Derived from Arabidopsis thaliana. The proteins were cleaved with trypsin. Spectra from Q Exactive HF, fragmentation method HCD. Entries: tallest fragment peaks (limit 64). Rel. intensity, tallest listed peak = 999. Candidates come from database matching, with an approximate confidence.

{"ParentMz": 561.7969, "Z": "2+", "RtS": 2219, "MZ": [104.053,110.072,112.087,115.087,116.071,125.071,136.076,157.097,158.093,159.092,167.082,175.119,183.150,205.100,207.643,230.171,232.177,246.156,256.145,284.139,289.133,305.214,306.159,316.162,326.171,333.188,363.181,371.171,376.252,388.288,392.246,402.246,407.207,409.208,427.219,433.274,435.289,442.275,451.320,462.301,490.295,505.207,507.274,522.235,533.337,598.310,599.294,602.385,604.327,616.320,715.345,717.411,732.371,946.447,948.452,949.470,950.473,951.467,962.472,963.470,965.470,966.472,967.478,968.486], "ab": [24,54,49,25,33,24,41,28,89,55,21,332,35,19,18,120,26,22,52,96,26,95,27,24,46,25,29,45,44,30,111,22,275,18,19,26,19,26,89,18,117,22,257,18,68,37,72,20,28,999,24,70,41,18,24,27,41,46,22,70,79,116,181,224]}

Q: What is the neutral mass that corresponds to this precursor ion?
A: The value is 1121.579 Da, the product of (m/z − 1.00728) and 2.

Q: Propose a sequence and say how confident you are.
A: [TMTpro]-SDPWSAR 98%

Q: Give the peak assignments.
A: 112.087 is immonium R-NH3; 158.093 is y1-NH3; 159.092 is immonium W; 175.119 is y1; 246.156 is y2; 256.145 is int(PW-CO); 284.139 is int(PW); 305.214 is tag ion; 316.162 is y3-NH3; 333.188 is y3; 371.171 is int(PWS); 392.246 is b1; 507.274 is b2; 598.310 is y5-H2O; 599.294 is y5-NH3; 604.327 is b3; 616.320 is y5

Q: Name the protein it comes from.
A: Tobamovirus multiplication protein 2A (TOM2A, Q9C5W7), residues 235 to 241 (not unique: other genes encoding it, 2).

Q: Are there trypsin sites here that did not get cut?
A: There are none.

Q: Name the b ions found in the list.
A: b1, b2 and b3.